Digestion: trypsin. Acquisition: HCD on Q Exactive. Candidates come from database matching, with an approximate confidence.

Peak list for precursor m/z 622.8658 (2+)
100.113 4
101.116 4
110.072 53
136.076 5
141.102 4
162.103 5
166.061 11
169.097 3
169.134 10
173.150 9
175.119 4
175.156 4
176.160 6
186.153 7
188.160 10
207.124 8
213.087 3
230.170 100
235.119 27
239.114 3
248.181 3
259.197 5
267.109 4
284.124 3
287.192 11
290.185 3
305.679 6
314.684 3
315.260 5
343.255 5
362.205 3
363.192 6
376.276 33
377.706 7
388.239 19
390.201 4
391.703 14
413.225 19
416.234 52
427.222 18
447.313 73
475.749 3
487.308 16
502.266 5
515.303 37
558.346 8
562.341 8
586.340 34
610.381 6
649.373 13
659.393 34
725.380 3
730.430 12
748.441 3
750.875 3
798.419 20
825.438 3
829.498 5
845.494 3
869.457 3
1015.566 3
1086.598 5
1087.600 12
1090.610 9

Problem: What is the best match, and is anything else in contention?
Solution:
#1 (tmt)-GEVAPDAK(tmt) (confident)

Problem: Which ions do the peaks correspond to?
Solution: 141.102 = internal AP-CO | 169.097 = internal AP | 213.087 = internal PD | 230.170 = intact tag | 259.197 = a(1) | 284.124 = internal APD | 287.192 = b(1) | 376.276 = y(1) | 388.239 = a(2) | 416.234 = b(2) | 447.313 = y(2) | 487.308 = a(3) | 515.303 = b(3) | 558.346 = a(4) | 562.341 = y(3) | 586.340 = b(4) | 659.393 = y(4) | 730.430 = y(5) | 798.419 = b(6) | 829.498 = y(6) | 869.457 = b(7)

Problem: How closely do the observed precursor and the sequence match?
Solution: -0.6 ppm, based on a calculated m/z of 622.8662.

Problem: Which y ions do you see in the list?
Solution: y1, y2, y3, y4, y5 and y6.